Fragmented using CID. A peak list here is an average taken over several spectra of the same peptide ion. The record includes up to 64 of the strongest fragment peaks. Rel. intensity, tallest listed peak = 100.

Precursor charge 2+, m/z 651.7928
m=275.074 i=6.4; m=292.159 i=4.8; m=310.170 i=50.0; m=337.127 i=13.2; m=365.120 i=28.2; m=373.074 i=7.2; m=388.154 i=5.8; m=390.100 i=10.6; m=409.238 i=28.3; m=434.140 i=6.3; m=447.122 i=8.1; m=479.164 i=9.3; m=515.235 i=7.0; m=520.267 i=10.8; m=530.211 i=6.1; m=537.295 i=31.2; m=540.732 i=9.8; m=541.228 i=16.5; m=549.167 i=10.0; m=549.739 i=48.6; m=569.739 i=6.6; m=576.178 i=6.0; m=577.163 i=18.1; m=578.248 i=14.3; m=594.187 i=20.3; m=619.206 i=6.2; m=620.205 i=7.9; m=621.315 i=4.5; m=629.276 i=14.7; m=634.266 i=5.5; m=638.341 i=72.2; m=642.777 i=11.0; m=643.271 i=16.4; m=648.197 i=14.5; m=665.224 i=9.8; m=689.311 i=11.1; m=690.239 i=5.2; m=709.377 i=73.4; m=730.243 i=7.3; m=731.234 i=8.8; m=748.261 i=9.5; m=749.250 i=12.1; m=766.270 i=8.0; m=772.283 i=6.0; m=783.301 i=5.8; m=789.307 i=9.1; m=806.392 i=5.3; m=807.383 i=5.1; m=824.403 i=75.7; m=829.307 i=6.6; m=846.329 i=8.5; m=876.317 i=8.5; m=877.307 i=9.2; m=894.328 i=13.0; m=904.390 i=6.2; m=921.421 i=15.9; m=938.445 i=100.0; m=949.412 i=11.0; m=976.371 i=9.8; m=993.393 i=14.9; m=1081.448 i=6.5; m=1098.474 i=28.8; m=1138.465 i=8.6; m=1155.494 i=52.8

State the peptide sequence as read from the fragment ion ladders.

Precursor at m/z 651.7928 and 2+, hence neutral mass 1301.571 Da.

y series (read from the C-terminus; start 19.018, water plus a proton):
y2 310.170: +291.152 = a gap, perhaps K + Y
y3 409.238: +99.068 = V
y4 537.295: +128.057 = Q
y5 638.341: +101.046 = T
y6 709.377: +71.036 = A
y7 824.403: +115.026 = D
y8 938.445: +114.042 = N
y? 1098.474: +160.029 = a gap, perhaps C + G
y? 1155.494: +57.020 = G
From the final y ion to the whole peptide (MH+): 147.08 = F

b ladder (N-terminus first), start = proton (1.007):
b? 365.120: +364.113 = a gap, left open
b? 479.164: +114.044 = N
b? 594.187: +115.023 = D
b? 665.224: +71.037 = A
b? 766.270: +101.046 = T
b? 894.328: +128.058 = Q
b? 993.393: +99.065 = V
MH+ minus water minus the last b ion: 291.17 = a gap, perhaps K + Y

The steps fix FG<gap 160.029>NDATQV<gap 291.152>, where a mass stands for residues that they leave open.

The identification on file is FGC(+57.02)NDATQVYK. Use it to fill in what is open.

The gap of 160.029 is C(+57.02), calculated 160.031.
The gap of 291.152 is YK, calculated 291.158.
Total: 1301.571 Da calculated, 1301.571 Da from the precursor.

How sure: secure
Explained peaks: 275.07 internal C(+57.02)N; 292.16 y2-H2O; 310.17 y2; 337.13 a3; 365.12 b3; 390.10 internal C(+57.02)ND; 409.24 y3; 447.12 internal GC(+57.02)ND; 479.16 b4; 520.27 y4-NH3; 537.30 y4; 540.73 y9-H2O++; 541.23 y9-NH3++; 549.74 y9++; 569.74 y10-NH3++; 576.18 b5-H2O; 577.16 b5-NH3; 578.25 y10++; 594.19 b5; 621.32 y5-NH3; 638.34 y5; 642.78 p-H2O++; 643.27 p-NH3++; 648.20 b6-NH3; 665.22 b6; 709.38 y6; 748.26 b7-H2O; 749.25 b7-NH3; 766.27 b7; 806.39 y7-H2O; 807.38 y7-NH3; 824.40 y7; 876.32 b8-H2O; 877.31 b8-NH3; 894.33 b8; 921.42 y8-NH3; 938.45 y8; 976.37 b9-NH3; 993.39 b9; 1081.45 y9-NH3; 1098.47 y9; 1155.49 y10